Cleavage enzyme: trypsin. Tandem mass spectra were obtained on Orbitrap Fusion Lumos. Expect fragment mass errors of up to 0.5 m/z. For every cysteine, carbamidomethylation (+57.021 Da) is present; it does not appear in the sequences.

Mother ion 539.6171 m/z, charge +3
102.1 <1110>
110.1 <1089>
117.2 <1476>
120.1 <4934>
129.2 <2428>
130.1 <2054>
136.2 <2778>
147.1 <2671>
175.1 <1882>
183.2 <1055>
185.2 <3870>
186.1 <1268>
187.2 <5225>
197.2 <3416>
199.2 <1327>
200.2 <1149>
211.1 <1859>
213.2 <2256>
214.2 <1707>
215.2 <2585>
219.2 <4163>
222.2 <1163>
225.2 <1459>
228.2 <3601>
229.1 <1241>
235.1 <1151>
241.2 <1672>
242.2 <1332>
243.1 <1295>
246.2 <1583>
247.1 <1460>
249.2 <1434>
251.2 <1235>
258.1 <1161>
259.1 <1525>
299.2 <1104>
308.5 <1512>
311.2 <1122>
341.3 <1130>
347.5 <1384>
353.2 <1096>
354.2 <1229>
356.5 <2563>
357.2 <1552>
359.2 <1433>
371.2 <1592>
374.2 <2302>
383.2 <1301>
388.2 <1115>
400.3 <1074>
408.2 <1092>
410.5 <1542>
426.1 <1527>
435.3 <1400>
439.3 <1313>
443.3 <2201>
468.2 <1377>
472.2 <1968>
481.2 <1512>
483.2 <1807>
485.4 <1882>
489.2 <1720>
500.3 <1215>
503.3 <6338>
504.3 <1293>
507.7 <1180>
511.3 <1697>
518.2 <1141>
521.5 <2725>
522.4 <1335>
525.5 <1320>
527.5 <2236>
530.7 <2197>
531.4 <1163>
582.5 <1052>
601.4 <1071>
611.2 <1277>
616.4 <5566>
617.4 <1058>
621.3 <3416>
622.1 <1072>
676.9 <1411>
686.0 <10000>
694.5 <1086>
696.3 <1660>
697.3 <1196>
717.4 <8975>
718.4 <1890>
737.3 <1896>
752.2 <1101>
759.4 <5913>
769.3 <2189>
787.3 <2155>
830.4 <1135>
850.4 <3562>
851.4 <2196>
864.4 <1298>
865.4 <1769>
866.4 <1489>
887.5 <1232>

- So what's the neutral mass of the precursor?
  Neutral mass: 1615.829 Da; formula: (m/z − 1.00728) × 3.

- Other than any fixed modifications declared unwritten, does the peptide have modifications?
  No, nothing to report.

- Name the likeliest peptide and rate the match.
  QIEEETGLTIEQVK
Probability: 0.99

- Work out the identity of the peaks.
    147.1 y1
  228.2 y2-H2O
  246.2 y2
  353.2 b3-H2O
  354.2 b3-NH3
  371.2 b3
  374.2 y3
  483.2 b4-NH3
  500.3 b4
  503.3 y4
  504.3 y4+i
  611.2 b5-H2O
  616.4 y5
  617.4 y5+i
  717.4 y6
  718.4 y6+i
  787.3 b7
  887.5 y8

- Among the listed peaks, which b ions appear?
  b3, b4 and b7.

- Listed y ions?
  y1, y2, y3, y4, y5, y6 and y8.